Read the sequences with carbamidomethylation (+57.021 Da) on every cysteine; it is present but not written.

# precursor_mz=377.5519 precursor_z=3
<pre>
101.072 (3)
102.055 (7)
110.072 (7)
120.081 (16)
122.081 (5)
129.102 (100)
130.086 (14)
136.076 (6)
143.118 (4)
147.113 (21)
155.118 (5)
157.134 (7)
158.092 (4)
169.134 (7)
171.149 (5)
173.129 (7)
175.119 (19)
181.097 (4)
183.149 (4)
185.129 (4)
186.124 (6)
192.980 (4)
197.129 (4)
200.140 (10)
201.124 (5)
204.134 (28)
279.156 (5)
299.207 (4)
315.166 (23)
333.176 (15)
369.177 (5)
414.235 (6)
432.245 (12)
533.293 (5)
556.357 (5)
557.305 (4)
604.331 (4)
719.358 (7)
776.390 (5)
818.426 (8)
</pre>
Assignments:
147.11	y1
204.13	y2
333.18	y3
432.25	y4
533.29	y5
604.33	y6
719.36	y7
818.43	y8
185.13	b2
129.10	y1-H2O
130.09	y1-NH3
186.12	y2-H2O
315.17	y3-H2O
414.24	y4-H2O
157.13	a2
299.21	internal-AKV
102.06	Imm-E
Proposed peptide: LAKVDATVEGK
ID confidence: very strong
PTMs: none | Molecular formula: C49H87N13O17 | Error: -0.4 ppm | Backbone bonds with an ion: 9 of 10 | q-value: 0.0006

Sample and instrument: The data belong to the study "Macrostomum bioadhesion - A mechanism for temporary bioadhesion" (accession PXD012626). Biological source: Macrostomum lignano. Sample details: strain: DV1. Proteolysis: trypsin. MS2 spectra: HCD, acquired on Q Exactive.